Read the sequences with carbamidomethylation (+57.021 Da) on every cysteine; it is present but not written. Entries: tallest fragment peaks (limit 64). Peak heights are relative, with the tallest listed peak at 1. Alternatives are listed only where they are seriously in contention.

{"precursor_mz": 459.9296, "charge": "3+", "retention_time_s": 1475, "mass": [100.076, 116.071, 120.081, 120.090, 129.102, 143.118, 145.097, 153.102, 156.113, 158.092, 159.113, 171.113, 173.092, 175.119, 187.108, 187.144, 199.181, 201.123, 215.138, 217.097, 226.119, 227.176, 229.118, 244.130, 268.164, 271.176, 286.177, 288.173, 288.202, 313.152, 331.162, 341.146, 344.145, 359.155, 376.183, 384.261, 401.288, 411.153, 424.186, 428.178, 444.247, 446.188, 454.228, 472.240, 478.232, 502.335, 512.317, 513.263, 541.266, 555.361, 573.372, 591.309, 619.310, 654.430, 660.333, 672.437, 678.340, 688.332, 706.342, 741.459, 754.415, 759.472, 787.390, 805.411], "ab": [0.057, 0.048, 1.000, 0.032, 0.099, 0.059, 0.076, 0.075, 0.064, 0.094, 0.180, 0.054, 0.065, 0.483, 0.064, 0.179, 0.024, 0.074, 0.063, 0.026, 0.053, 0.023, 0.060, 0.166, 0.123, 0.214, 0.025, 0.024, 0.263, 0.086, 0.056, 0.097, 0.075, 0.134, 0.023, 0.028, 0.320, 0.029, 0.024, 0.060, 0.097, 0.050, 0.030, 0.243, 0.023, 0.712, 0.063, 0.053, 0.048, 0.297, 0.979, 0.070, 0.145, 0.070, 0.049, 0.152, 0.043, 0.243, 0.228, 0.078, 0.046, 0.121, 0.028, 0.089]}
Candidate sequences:
- KDDIFSVATILR [0.60]
- KDDIFSVATLLR [0.40]
Annotation under the best match:
120.081: F immonium
143.118: int(VA-CO)
145.097: int(AT-CO)
158.092: y1-NH3
159.113: int(SV-CO)
171.113: int(VA)
173.092: int(AT)
175.119: y1
187.108: int(SV)
187.144: int(TI-CO)
199.181: int(IL-CO)
201.123: int(DI-CO)
215.138: int(TI)
226.119: b2-H2O
227.176: int(IL)
229.118: int(DI)
244.130: b2
268.164: int(ATI-H2O)
271.176: y2-NH3
286.177: int(ATI)
288.202: y2
331.162: a3
341.146: b3-H2O
344.145: int(DDI)
359.155: b3
376.183: int(DIF)
384.261: y3-NH3
401.288: y3
444.247: a4
454.228: b4-H2O
472.240: b4
502.335: y4
555.361: y5-H2O
573.372: y5
591.309: a5
619.310: b5
654.430: y6-H2O
672.437: y6
678.340: a6
688.332: b6-H2O
706.342: b6
741.459: y7-H2O
759.472: y7
805.411: b7

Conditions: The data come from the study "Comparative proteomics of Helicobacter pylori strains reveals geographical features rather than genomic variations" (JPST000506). The proteins were cleaved with trypsin.